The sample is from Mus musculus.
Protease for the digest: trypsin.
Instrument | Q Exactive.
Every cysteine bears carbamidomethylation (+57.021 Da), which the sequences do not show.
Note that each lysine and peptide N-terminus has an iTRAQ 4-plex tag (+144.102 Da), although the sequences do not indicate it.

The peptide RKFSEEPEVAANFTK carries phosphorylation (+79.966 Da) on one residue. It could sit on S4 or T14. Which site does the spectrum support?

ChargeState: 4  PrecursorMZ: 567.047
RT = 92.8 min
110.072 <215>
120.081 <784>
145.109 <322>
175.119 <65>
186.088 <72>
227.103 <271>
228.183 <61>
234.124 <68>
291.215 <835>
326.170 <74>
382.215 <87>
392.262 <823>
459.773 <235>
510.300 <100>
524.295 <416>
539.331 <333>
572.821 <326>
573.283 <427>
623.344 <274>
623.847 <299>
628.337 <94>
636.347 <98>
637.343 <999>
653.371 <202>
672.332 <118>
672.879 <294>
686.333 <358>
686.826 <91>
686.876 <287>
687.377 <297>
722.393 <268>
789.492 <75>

Answer: S4 (RKFS(+79.97)EEPEVAANFTK). A modification at S4 accounts for y2 at 392.262, b6^2 at 573.283 and b8^2 at 686.333, whereas one at T14 does not.

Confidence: 99%
Fragment matches: 120.081: immonium F, 145.109: tag ion, 186.088: int. AN, 227.103: int. EP, 291.215: y1, 326.170: int. PEV, 392.262: y2, 459.773: b5-98^2, 524.295: b6-98^2, 539.331: y3, 572.821: b7-98^2, 573.283: b6^2, 636.347: y4-17, 637.343: b8-98^2, 653.371: y4, 686.333: b8^2, 686.876: b9-98^2, 687.377: b9-98^2+i, 722.393: b10-98^2, 789.492: b4-98